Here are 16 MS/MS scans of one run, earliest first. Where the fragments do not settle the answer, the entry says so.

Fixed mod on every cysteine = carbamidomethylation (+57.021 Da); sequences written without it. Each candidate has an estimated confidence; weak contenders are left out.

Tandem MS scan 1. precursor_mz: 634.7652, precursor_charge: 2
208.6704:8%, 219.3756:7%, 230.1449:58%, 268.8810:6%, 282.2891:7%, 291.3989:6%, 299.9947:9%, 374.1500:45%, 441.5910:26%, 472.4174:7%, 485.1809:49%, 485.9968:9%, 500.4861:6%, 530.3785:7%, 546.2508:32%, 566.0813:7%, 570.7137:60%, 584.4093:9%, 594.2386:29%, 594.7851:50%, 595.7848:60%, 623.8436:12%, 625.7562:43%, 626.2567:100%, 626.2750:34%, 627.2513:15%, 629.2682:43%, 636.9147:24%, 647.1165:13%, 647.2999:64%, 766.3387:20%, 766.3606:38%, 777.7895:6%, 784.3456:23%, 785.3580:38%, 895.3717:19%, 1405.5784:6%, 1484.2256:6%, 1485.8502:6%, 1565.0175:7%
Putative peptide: Y[+79.9663]IQHTY[+79.9663]RK (90%)
Source protein: Rho GDP-dissociation inhibitor 1 (ARHGDIA, P52565)
Peaks accounted for:
parent-17^2	626.2567
y4	647.2999
b3	485.1809
parent-18^2	625.7562
y4-18	629.2682
y3	546.2508
y5	784.3456
y5-18	766.3387
y6-17	895.3717

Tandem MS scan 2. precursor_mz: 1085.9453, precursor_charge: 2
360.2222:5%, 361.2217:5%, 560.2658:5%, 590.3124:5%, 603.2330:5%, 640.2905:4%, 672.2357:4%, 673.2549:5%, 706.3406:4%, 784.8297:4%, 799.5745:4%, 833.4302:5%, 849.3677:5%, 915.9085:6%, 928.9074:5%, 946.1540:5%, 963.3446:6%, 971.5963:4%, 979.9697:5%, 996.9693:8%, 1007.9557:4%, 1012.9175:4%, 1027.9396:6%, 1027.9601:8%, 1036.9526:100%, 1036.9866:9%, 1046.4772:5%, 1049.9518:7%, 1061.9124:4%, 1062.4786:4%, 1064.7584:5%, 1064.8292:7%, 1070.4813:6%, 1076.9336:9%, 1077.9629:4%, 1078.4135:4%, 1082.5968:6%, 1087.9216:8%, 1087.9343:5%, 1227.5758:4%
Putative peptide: SEEEQS[+79.9663]SSS[+79.9663]VKKDETNVK (25%) / SEEEQSS[+79.9663]SS[+79.9663]VKKDETNVK (15%) / SEEEQSSS[+79.9663]S[+79.9663]VKKDETNVK (15%) / SEEEQS[+79.9663]S[+79.9663]SSVKKDETNVK (10%) / other (35%)
The peaks do not settle the modification site.
Peaks accounted for for the leading candidate:
parent-98^2	1036.9526
parent-18^2	1076.9336
b16^2	963.3446
y5	590.3124
y7	833.4302
y3	360.2222
y16-98^2	928.9074
y13^2	784.8297
y10	1227.5758
b6-98	672.2357

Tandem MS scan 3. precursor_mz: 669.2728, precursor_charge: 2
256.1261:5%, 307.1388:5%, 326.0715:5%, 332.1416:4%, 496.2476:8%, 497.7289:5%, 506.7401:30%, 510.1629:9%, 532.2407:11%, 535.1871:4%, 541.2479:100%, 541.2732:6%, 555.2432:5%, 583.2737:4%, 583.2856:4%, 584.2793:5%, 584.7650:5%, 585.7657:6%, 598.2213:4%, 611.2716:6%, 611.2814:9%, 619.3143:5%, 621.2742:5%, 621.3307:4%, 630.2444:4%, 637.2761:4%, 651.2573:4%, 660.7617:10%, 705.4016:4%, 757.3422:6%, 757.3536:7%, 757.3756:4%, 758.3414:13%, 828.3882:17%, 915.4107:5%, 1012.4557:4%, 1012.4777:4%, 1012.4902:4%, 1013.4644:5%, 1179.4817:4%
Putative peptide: ASS[+79.9663]PSASSSSSFR (98%)
Source protein: Zinc finger CCCH domain-containing protein 3 (ZC3H3, Q8IXZ2)
Peaks accounted for:
y11-98^2	541.2479
y10^2	506.7401
y8	828.3882
parent-17^2	660.7617
b5	510.1629
y4	496.2476
y7	757.3422
y9	915.4107
y12-98^2	584.7650
y10-18^2	497.7289
b3	326.0715
y10	1012.4777
y5	583.2856
y11	1179.4817

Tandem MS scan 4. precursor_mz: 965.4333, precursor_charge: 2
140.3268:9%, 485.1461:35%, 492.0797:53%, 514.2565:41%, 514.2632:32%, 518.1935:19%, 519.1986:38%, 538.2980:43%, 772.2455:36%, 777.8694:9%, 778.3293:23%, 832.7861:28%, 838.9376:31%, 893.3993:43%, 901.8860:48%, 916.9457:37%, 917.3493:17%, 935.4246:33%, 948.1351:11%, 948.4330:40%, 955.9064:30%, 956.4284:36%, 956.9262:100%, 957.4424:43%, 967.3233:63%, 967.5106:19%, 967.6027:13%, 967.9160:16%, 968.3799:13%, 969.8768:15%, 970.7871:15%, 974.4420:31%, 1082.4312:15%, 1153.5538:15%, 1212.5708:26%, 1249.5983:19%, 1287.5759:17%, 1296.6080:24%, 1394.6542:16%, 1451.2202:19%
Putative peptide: LREDENAEPVGTTY[+79.9663]QK (85%) / other (15%)
Source protein: Drebrin (DBN1, Q16643)
Peaks accounted for:
parent-17^2	956.9262
b8	957.4424
parent-18^2	956.4284
b4	514.2632
y3	518.1935
y11	1287.5759
b13-18	1394.6542
b10	1153.5538

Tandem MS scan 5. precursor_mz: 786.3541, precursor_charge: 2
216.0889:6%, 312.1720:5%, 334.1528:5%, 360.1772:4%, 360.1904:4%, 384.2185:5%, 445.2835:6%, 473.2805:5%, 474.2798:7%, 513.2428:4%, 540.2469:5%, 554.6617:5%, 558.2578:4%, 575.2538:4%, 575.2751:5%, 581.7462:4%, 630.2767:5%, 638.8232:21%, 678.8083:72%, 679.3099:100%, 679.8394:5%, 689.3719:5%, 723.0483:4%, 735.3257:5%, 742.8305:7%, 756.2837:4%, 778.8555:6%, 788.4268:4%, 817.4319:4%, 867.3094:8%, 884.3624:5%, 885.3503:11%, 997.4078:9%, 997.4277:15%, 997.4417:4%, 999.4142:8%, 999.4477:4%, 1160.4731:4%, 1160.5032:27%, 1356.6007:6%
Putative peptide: SQPVYIQY[+79.9663]SNHR (98%)
Source protein: Polypyrimidine tract-binding protein 3 (PTBP3, O95758)
Peaks accounted for:
y10^2 M+1	679.3099
y10^2	678.8083
y8	1160.5032
y7	997.4277
y6-17	867.3094
y11^2	742.8305
y10	1356.6007
b5	575.2751
y2	312.1720
y9^2	630.2767
y4	513.2428
y5	756.2837
b5-17	558.2578
internal PVY	360.1904

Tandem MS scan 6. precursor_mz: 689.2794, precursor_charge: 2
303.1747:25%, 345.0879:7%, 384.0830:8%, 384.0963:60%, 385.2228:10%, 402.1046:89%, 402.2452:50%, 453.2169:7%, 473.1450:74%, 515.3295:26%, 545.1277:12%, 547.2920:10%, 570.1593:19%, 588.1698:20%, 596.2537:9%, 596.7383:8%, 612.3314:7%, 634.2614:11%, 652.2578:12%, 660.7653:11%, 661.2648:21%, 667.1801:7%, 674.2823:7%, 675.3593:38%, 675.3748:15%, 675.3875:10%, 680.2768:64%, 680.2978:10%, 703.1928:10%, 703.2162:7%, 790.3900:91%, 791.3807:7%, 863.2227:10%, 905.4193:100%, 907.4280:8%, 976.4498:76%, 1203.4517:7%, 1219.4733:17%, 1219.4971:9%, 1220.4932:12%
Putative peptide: GTY[+79.9663]ADDCLVQR (99%)
Source protein: rRNA-processing protein FCF1 homolog (FCF1, Q9Y324)
Peaks accounted for:
y7	905.4193
y6	790.3900
b3	402.1046
y8	976.4498
b4	473.1450
parent-18^2	680.2768
b3-18	384.0963
y3	402.2452
y5	675.3593
y4	515.3295
y2	303.1747
b5	588.1698
b5-18	570.1593
y9	1219.4733
internal Y[+79.9663]ADD	545.1277
y10-17^2	652.2578
y10^2	660.7653
b7	863.2227
b6	703.1928
y3-17	385.2228
b10	1203.4517
y7^2	453.2169

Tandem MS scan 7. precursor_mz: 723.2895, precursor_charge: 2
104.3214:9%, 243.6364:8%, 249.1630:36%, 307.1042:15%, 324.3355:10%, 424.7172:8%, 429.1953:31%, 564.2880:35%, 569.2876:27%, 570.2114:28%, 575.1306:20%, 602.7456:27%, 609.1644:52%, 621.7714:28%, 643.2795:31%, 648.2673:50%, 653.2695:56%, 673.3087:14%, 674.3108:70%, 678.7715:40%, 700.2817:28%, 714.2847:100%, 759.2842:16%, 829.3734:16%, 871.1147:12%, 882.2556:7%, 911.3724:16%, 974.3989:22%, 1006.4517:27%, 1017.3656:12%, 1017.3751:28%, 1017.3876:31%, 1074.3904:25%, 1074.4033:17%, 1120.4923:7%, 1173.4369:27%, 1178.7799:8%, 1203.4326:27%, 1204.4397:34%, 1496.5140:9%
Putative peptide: IEEGTY[+79.9663]GVVY[+79.9663]R (90%)
Peaks accounted for:
parent-18^2	714.2847
parent-98^2	674.3108
y9 M+1	1204.4397
b4	429.1953
y7	1017.3876
y9	1203.4326
y8	1074.4033
b8-18	911.3724
y5	673.3087

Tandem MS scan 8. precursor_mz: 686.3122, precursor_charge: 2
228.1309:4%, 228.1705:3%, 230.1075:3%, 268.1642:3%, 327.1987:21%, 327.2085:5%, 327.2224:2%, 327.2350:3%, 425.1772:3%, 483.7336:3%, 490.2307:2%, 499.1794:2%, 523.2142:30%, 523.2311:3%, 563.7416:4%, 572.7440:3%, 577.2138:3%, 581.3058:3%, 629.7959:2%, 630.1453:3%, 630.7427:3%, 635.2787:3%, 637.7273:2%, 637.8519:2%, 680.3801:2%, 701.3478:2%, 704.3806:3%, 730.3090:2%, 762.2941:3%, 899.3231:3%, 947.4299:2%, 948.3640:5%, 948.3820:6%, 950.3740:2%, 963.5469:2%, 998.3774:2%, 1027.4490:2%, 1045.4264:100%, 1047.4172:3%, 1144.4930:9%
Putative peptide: NLVPGESVY[+79.9663]GEK (75%) / NLVPGES[+79.9663]VYGEK (15%)
The peaks do not settle the modification site.
Source protein: rRNA 2'-O-methyltransferase fibrillarin (FBL, P22087)
Peaks accounted for for the leading candidate:
y9	1045.4264
y9^2	523.2142
b3	327.1987
y10	1144.4930
y8	948.3640
y10-18^2	563.7416
b2	228.1309
y6	762.2941
y10^2	572.7440

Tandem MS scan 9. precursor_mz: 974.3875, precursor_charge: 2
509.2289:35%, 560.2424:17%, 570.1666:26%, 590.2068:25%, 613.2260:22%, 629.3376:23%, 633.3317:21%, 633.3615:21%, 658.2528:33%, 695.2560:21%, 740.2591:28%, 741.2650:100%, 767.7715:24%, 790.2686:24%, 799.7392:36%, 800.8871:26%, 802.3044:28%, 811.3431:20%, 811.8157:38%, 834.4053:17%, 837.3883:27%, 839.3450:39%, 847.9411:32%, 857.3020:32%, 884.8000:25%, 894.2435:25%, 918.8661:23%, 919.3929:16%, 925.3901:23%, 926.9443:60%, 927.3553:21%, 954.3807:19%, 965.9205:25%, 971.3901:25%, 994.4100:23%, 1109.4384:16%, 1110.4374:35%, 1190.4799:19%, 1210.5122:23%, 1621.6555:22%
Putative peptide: YYY[+79.9663]AVVDCDSPETASK (85%) / other (15%)
Source protein: ESF1 homolog (ESF1, Q9H501)
Peaks accounted for:
b6	839.3450
b5	740.2591
b3	570.1666
y9	994.4100
parent-98^2	925.3901
y14	1621.6555
y14^2	811.3431
b7	954.3807
y11-18	1190.4799
y10	1109.4384

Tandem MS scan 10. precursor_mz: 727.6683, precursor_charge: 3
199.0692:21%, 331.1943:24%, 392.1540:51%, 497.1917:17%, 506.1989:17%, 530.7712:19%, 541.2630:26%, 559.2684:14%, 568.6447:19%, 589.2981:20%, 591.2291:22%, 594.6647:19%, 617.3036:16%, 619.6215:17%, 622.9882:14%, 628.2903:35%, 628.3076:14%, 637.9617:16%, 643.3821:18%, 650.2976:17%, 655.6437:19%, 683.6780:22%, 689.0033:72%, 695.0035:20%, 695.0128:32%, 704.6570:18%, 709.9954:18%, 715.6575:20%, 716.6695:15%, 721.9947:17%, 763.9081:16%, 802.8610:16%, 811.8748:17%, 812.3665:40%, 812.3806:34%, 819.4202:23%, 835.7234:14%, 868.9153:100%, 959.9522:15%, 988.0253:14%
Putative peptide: ESTQLS[+79.9663]PADLTEGKPTDPSK (30%) / ESTQLSPADLTEGKPT[+79.9663]DPSK (15%) / ESTQLSPADLT[+79.9663]EGKPTDPSK (10%) / other (45%)
The peaks do not settle the modification site.
Peaks accounted for for the leading candidate:
b6-98	628.2903
parent-98^3	695.0128
b5-18	541.2630
y3	331.1943
b16-98^2	819.4202
b2-18	199.0692
y18^3	655.6437
y15^2	811.8748
parent-17^3	721.9947
internal QLS[+79.9663]P	506.1989
y15-18^2	802.8610
b5	559.2684

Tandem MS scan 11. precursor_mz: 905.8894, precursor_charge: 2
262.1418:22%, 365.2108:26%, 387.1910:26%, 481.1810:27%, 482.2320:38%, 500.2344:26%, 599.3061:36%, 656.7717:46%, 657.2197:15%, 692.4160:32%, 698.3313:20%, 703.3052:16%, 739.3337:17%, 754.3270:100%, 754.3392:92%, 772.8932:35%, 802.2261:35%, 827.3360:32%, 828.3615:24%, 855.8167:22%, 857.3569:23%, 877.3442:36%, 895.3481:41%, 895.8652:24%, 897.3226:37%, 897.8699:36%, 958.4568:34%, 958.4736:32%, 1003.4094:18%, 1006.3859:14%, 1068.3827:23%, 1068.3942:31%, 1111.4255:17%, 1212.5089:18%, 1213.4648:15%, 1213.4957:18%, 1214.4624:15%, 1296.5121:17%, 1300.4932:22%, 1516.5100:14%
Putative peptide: SSEPVVTM[+15.9949]SVEY[+79.9663]QMK (85%) / other (15%)
Source protein: Protein SON (SON, P18583)
Peaks accounted for:
y12^2	754.3270
b5-18	482.2320
y6	877.3442
b6	599.3061
b5	500.2344
y8	1111.4255

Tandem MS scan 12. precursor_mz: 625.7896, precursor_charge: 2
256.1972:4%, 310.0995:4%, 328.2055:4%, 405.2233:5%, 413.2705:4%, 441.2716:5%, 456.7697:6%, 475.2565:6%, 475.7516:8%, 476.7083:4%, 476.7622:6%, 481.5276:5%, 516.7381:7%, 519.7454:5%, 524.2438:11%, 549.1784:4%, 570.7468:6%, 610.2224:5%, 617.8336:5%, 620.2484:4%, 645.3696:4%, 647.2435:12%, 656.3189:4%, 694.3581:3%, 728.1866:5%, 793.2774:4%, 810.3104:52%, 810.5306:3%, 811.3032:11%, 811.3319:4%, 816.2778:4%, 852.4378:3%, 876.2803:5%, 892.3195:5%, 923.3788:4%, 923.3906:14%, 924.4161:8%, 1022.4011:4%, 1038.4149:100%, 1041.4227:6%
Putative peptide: LVDLYY[+79.9663]QEK (98%)
Source protein: Superkiller complex protein 3 (SKIC3, Q6PGP7)
Peaks accounted for:
y7	1038.4149
y5	810.3104
y6	923.3906
y4	647.2435
b4	441.2716
y5-17	793.2774

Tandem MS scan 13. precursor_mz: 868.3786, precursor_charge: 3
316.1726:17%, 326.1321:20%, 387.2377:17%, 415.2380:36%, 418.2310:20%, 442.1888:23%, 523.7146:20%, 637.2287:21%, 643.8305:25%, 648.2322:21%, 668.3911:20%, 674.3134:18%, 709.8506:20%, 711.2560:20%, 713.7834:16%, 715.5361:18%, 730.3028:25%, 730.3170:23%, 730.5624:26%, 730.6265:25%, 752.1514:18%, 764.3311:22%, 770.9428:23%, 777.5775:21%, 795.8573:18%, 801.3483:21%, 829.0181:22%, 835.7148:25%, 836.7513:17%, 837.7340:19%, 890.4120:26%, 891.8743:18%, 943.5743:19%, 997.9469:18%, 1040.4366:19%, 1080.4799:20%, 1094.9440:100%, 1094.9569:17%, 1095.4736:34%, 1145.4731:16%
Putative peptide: AMIVPSS[+79.9663]PSKT[+79.9663]PEEVSTPAEEEK (20%) / AMIVPSS[+79.9663]PSKTPEEVST[+79.9663]PAEEEK (5%) / AMIVPSSPS[+79.9663]KT[+79.9663]PEEVSTPAEEEK (5%) / other (70%)
The peaks do not settle the modification site.
Peaks accounted for for the leading candidate:
y19^2	1094.9440
b4	415.2380
y8	890.4120
parent-98^3	835.7148
b16-18^2	891.8743
b3	316.1726

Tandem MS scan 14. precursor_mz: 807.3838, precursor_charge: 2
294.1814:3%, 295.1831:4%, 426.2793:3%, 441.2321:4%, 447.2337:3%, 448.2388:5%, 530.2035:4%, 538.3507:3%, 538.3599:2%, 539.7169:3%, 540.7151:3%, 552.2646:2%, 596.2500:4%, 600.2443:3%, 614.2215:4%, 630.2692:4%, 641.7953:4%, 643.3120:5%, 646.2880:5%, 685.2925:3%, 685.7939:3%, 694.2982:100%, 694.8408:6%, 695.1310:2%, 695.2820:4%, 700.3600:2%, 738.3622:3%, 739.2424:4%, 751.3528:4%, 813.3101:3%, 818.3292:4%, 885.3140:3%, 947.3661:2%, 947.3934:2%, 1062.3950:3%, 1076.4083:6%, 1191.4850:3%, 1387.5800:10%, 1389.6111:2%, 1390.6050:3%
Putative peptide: IIPTLEEY[+79.9663]QHYK (85%) / IIPTLEEYQHY[+79.9663]K (5%)
The peaks do not settle the modification site.
Source protein: Isoform 3 of Heterogeneous nuclear ribonucleoprotein K (HNRNPK, P61978-3)
Peaks accounted for for the leading candidate:
y10^2	694.2982
y10	1387.5800
y7	1076.4083
internal PTLE	441.2321
y7-17^2	530.2035
y5	818.3292
internal PTLEEY[+79.9663]	813.3101
y10-17^2	685.7939
y3	447.2337
y10-18^2	685.2925
b5	538.3599
y6	947.3661

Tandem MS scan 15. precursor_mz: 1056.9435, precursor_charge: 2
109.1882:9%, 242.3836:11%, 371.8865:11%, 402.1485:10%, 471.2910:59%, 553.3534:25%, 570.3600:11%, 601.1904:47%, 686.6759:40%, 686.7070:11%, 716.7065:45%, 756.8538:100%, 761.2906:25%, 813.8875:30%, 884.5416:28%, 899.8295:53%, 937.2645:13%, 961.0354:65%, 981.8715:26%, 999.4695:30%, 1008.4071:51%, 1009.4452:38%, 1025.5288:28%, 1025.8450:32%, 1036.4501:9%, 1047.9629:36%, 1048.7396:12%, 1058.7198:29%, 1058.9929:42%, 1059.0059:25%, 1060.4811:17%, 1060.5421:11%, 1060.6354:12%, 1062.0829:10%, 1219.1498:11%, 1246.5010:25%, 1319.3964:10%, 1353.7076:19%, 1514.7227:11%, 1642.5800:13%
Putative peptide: Y[+79.9663]EDICPSTHNMDVPNIK (50%) / YEDICPS[+79.9663]THNMDVPNIK (5%) / YEDICPST[+79.9663]HNMDVPNIK (5%) / other (40%)
The peaks do not settle the modification site.
Peaks accounted for for the leading candidate:
y13^2	756.8538
y4	471.2910
b4	601.1904
b13	1642.5800
y5	570.3600

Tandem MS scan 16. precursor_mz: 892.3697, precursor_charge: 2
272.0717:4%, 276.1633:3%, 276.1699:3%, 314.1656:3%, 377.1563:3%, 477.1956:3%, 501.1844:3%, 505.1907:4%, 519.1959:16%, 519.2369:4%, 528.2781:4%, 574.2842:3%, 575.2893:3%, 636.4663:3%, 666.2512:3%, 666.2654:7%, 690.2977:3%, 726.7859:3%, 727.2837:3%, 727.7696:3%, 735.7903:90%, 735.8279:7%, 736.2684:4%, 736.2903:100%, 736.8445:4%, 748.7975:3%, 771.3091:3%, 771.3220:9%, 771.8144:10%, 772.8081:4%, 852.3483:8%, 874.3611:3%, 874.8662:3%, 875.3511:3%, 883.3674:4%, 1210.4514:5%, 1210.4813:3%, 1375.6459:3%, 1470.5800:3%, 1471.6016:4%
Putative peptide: ELAPYDENWFY[+79.9663]TR (98%)
Source protein: Small ribosomal subunit protein eS19 (RPS19, P39019)
Peaks accounted for:
y10^2 M+1	736.2903
y10^2	735.7903
y3	519.1959
y5	852.3483
y4	666.2654
y8	1210.4514
parent-18^2	883.3674
internal PYDE	505.1907
y11^2	771.3091
y10	1470.5800
y3-18	501.1844
y10-17^2	727.2837
b3	314.1656
b5	574.2842
y2	276.1699
y10-18^2	726.7859

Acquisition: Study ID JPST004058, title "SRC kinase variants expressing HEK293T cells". This sample is of Homo sapiens origin. Experimental condition: strain: HEK293T; material: cell lysate; extract: TiO2 phosphopeptide enrichment. Proteolytic enzyme: trypsin.